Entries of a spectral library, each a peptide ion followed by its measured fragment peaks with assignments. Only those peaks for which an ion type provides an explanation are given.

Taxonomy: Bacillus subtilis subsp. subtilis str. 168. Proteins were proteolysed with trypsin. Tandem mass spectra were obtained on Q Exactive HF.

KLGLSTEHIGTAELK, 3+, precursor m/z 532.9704
868.49(3) <y8>
866.47(4) <b8>
734.90(15) <y14++>
731.43(9) <y7>
729.41(5) <b7>
725.90(2) <b14++>
678.36(15) <y13++>
669.36(14) <b13++>
660.84(2) <b13-NH3++>
618.35(18) <y6>
593.31(5) <y11++>
560.31(2) <b11-H2O++>
527.29(19) <p-NH3+++>
526.97(2) <p-H2O+++>
518.79(3) <b10++>
490.28(3) <b9++>
433.74(15) <b8++>
412.29(2) <b4>
359.16(2) <int GTAE>
260.20(24) <y2>
258.15(2) <int GLS>
242.19(6) <b2>
240.13(2) <int GLS-H2O>
225.16(3) <b2-NH3>
147.11(25) <y1>
141.10(3) <b3-H2O++>
130.09(17) <y1-NH3>
129.10(100) <y1-H2O>
110.07(30) <immonium H>
102.06(5) <immonium E>
101.11(2) <a1>
Conf.: 99%

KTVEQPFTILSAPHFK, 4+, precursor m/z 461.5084
799.44(34) <y7>
686.36(48) <y6>
629.35(18) <y11++>
586.32(46) <b5>
528.29(38) <y4>
507.29(15) <y9++>
458.26(16) <b4>
457.01(21) <p-H2O++++>
420.24(31) <y11+++ M+1>
419.90(30) <y11+++>
400.23(33) <y7++>
346.18(15) <int PFT>
300.17(28) <y5++>
294.18(24) <y2>
229.63(15) <b4++>
147.11(37) <y1>
130.09(21) <y1-NH3>
129.10(73) <y1-H2O>
120.08(100) <immonium F>
110.07(53) <immonium H>
101.07(28) <immonium Q>
Conf.: 99%